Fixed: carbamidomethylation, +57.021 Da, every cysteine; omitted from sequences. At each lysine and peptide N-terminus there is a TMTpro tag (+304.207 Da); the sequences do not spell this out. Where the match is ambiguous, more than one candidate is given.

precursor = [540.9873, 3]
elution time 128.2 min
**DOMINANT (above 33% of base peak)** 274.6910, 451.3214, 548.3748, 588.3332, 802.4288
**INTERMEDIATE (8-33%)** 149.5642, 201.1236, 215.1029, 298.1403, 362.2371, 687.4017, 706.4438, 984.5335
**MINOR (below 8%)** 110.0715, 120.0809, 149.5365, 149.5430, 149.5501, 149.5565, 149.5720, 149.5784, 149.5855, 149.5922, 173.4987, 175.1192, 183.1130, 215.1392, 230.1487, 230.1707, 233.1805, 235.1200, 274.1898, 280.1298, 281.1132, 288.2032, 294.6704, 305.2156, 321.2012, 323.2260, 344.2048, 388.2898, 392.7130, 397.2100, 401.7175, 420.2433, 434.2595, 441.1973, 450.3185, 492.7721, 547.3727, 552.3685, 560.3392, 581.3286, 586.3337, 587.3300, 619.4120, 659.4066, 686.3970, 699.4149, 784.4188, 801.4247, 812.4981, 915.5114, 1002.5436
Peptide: GPEVDISAPK
Reliability: high, 99%
Also possible: none in contention
Mods: only the fixed ones | Formula: C60[13C]14H123N13[15N]4O22 | Monoisotopic mass: 1619.9380 Da | Mass error: +1.3 ppm | Matched intensity: 74% | Bond coverage: 8 of 9 | Source protein: AHNAK nucleoprotein (Ahnak, E9Q616) | Species: Mus musculus | Measured neutral mass: 1619.940 Da | Residues whose order the peaks leave open: P2-E3
Labelled peaks:
183.1130	int(IS-18)
201.1236	int(IS)
215.1029	int(VD)
274.6910	y2^2
305.2156	intact tag
362.2371	b1
441.1973	int(PEVD)
451.3214	y1
548.3748	y2
560.3392	a3
588.3332	b3
619.4120	y3
659.4066	a4
687.4017	b4
706.4438	y4
784.4188	b5-18
802.4288	b5
915.5114	b6
984.5335	b7-18
1002.5436	b7

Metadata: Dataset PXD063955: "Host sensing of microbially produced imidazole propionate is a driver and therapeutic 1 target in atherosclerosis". organism=Mus musculus. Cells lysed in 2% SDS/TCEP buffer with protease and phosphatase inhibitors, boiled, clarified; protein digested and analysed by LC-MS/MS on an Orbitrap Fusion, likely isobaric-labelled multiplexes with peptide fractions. Proteolysis: trypsin. These are HCD spectra acquired on Orbitrap Fusion.